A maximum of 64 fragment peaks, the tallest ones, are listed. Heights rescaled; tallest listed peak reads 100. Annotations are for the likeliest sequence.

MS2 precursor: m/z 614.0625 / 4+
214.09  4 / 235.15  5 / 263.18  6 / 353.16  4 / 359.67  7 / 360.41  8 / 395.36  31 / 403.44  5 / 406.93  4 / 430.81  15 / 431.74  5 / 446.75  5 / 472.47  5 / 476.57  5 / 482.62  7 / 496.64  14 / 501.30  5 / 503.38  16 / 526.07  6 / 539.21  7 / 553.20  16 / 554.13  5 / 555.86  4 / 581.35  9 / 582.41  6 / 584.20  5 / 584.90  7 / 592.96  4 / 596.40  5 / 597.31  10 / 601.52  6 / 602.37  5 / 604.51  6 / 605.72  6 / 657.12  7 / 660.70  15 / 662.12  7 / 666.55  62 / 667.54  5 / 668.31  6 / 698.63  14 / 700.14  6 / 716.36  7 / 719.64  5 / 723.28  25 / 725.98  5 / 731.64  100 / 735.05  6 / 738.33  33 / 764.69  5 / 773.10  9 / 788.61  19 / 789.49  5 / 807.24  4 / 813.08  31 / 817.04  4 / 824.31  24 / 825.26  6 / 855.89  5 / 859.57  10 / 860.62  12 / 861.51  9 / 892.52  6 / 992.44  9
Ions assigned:
539.21: y4
668.31: y5
892.52: y7
503.38: y8^2
666.55: y11^2
723.28: y12^2
788.61: y13^2
824.31: y14^2
859.57: y15^2
738.33: y19^3
731.64: b19^3
581.35: b5-H2O
214.09: a2
992.44: y17^2 or b9-NH3
Assignment: QLDLEHAAMLLNVLSHENYSR (prob. 0.99)
Modifications: none; Monoisotopic mass: 2452.2169 Da; Matched intensity: 46%; Backbone bonds with an ion: 11 of 20; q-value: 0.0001; Measured neutral mass: 2452.221 Da

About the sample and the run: Organism of origin: Trypanosoma brucei brucei TREU927. Conditions of this sample: strain: TREU927; material: affinity-purified mitoribosomal small subunit assembly intermediate. The digestion used trypsin. These spectra were measured on LTQ Orbitrap Elite. MS2 resolution: low (0.5 m/z tolerance).